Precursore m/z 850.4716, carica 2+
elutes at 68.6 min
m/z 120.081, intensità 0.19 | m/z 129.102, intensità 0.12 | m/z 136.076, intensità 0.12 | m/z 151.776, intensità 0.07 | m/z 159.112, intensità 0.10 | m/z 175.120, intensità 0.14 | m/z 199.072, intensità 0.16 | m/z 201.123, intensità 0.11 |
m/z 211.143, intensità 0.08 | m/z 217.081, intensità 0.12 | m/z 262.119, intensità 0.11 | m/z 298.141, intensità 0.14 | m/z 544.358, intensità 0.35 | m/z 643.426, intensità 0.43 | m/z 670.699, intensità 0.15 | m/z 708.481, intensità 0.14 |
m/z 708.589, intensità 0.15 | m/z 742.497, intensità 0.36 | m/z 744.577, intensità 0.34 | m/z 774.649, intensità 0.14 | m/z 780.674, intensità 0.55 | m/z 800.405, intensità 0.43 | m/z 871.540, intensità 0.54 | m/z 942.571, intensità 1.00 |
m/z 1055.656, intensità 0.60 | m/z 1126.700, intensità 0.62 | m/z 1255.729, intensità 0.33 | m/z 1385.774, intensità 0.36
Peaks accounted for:
y_1 +R 175.120
y_5 544.358
y_6 +V 643.426
y_7 +V 742.497
y_8 +E 871.540
y_9 +A 942.571
y_10 +L 1055.656
y_11 +A 1126.700
y_12 +E 1255.729
b_2 +ES 217.081
b_2-H2O 199.072
b_3-H2O 298.141
Candidate: ESVEEALAEVVGALKR, 0.90
PTMs: none
Elemental formula: C73H126N20O26
Theoretical neutral mass: 1698.9152 Da
Precursor mass error: +7.9 ppm
Matched intensity: 60%
Bond coverage: 10 of 15
Measured neutral mass: 1698.929 Da

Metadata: Protease for the digest: trypsin. Setup: Q Exactive HF, HCD.